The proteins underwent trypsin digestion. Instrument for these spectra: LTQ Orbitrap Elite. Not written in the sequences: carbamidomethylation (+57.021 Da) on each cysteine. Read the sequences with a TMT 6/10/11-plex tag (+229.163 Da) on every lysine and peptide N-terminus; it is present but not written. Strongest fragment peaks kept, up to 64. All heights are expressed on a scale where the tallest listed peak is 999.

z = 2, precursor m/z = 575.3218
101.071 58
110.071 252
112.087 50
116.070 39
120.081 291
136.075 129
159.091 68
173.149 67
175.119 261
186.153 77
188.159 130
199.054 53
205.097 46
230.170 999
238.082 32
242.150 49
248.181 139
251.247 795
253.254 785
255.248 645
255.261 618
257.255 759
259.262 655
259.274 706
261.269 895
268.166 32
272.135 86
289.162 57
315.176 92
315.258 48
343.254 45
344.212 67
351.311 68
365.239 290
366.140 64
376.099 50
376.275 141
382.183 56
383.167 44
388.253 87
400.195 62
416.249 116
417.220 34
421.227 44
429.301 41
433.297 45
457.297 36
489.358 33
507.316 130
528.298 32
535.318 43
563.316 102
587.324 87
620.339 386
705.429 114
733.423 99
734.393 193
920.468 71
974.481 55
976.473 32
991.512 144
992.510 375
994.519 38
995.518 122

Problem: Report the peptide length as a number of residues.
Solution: It contains 7 residues.

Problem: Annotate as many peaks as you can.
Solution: y1 at 175.119, y2 at 289.162, y3 at 417.220, y5 at 587.324, y6 at 734.393, b1 at 416.249, b2 at 563.316, b3 at 620.339, b4 at 733.423, y2-NH3 at 272.135, y3-NH3 at 400.195, a1 at 388.253, a2 at 535.318, a4 at 705.429, imm. Q at 101.071, imm. R-NH3 at 112.087, imm. F at 120.081, imm. W at 159.091, tag ion at 230.170

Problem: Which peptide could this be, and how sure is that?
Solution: WFGLQNR, probability 0.99

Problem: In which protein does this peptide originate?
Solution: Phosphatidylinositol transfer protein N-terminal domain-containing protein (MGAL_10B017931, A0A8B6HP84), residues 199 to 205.

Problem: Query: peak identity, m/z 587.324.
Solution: m/z 587.324, ion y5, the last 5 residues (GLQNR), charge 1+.

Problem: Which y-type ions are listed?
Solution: y1, y2, y3, y5 and y6.